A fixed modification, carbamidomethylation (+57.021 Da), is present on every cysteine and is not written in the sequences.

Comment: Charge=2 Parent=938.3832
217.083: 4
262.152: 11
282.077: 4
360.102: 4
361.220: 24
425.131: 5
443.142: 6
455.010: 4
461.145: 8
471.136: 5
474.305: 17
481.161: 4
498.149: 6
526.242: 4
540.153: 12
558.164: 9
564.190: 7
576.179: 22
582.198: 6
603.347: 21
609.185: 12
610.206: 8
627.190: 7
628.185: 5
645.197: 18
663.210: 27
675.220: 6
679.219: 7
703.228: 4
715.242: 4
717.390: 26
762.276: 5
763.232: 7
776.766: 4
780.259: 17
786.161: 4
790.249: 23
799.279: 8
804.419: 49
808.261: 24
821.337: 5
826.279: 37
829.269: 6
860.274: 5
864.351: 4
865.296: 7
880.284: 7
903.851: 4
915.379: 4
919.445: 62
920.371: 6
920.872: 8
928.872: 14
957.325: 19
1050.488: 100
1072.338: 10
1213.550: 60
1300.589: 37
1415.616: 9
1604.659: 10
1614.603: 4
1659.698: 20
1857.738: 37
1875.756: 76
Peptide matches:
1) SEEDDSYMDSNEIVSR (99%)
Mods: none
Share of listed intensity explained: 71%
Order not fixed by the main ion series: S1-E2, E3-D4, S15-R16
Identified fragments:
m/z 262.152: y2
m/z 361.220: y3
m/z 474.305: y4
m/z 603.347: y5
m/z 717.390: y6
m/z 804.419: y7
m/z 919.445: y8
m/z 1050.488: y9
m/z 1213.550: y10
m/z 1300.589: y11
m/z 1415.616: y12
m/z 1659.698: y14
m/z 217.083: b2
m/z 461.145: b4
m/z 576.179: b5
m/z 663.210: b6
m/z 826.279: b7
m/z 957.325: b8
m/z 1072.338: b9
m/z 1614.603: b14
m/z 821.337: y14-18^2
m/z 443.142: b4-18
m/z 558.164: b5-18
m/z 645.197: b6-18
m/z 808.261: b7-18
m/z 1875.756: prec
m/z 360.102: internal EDD
m/z 481.161: internal DDSY

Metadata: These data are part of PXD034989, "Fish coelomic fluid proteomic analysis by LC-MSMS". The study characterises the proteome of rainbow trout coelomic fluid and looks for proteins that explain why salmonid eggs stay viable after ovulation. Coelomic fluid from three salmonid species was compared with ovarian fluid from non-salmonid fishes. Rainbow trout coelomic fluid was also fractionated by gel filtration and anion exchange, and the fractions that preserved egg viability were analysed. The proteins underwent trypsin digestion. Data acquired on timsTOF Pro.